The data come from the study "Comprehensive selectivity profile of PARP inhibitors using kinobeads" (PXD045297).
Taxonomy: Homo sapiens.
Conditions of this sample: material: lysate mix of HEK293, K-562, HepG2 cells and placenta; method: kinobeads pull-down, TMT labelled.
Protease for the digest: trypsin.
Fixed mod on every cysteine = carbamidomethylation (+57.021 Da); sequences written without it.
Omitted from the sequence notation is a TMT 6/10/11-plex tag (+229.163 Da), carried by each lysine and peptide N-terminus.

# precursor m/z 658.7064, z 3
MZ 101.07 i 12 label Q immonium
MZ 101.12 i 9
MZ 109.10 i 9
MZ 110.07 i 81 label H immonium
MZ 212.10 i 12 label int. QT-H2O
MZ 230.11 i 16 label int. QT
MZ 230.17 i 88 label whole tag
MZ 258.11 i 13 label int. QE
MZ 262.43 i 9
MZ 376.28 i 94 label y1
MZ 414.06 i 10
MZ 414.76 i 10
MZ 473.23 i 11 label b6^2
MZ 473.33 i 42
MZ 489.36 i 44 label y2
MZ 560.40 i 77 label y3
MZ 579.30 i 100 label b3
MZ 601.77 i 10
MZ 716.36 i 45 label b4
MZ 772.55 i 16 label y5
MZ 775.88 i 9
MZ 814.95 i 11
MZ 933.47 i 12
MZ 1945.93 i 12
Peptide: AYDHQTQELVAIK (0.99)
PTMs: only the fixed ones
Elemental formula: C83[13C]8H146N20[15N]2O26
Calculated mass: 1973.0988 Da
Mass error: -0.7 ppm
Share of listed intensity explained: 81%
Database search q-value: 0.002
From protein: Dual specificity tyrosine-phosphorylation-regulated kinase 1B (DYRK1B, Q9Y463)
Protein positions: 128-140
Taxon: Homo sapiens
Residues whose order the peaks leave open: A1-D3, Q5-T6, Q7-E8, L9-V10